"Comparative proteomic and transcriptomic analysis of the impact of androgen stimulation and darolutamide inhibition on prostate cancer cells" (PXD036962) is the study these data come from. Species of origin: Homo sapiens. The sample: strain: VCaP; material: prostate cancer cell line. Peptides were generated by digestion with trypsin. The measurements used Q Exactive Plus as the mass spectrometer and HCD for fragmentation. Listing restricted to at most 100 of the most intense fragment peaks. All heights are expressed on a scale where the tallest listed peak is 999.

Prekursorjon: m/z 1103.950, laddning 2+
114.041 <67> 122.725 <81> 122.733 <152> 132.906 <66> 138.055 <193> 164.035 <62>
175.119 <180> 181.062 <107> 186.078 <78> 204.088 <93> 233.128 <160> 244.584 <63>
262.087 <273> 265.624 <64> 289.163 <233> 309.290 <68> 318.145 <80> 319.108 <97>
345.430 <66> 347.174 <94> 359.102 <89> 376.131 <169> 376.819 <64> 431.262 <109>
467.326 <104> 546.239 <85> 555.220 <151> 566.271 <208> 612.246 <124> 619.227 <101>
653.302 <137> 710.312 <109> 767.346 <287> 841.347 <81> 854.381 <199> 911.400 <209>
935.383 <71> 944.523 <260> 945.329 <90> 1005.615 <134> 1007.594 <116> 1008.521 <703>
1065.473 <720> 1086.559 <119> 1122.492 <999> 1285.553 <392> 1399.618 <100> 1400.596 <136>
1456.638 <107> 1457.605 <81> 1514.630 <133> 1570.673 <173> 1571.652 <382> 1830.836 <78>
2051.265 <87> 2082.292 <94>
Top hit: NM(+15.99)GGPYGGGN(+0.98)YGPGGSGGSGGYGGR [firm]
Species: Homo sapiens
Fragment ions:
y1: 175.12
b2: 262.09
y3: 289.16
int. GPY: 318.15
b3: 319.11
b4-NH3: 359.10
b4: 376.13
y6: 566.27
b6-NH3: 619.23
y7: 653.30
y9: 767.35
y10: 854.38
y11: 911.40
y13: 1065.47
y14: 1122.49
y15: 1285.55
y16: 1400.60
y17: 1457.61
y18: 1514.63
y19: 1571.65